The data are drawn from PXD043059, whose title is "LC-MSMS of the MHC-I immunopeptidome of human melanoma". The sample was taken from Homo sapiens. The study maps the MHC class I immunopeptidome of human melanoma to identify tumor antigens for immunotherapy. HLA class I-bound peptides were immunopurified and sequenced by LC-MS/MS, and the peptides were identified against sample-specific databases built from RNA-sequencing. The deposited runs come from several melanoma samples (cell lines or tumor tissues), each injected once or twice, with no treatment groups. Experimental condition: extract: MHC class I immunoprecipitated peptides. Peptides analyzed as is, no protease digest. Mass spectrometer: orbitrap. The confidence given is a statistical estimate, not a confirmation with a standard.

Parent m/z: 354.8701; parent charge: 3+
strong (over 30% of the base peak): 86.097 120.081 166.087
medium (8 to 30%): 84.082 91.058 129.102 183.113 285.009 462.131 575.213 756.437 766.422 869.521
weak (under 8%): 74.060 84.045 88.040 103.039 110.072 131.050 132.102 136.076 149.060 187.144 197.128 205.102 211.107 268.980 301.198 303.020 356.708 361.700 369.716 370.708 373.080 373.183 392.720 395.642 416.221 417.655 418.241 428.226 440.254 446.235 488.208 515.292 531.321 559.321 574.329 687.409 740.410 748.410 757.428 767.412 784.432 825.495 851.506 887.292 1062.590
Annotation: [(166.087, "y1"), (748.410, "y6"), (784.432, "b7"), (392.720, "b7 2+"), (766.422, "b7-H2O"), (767.412, "b7-NH3"), (440.254, "b8-H2O 2+"), (756.437, "a7"), (1062.590, "precursor"), (84.045, "immonium E-H2O"), (86.097, "immonium L/I"), (120.081, "immonium F")]
Suggested sequence: SARQLVEIF
Confidence in the match: likely
Precursor neutral mass: 1061.588 Da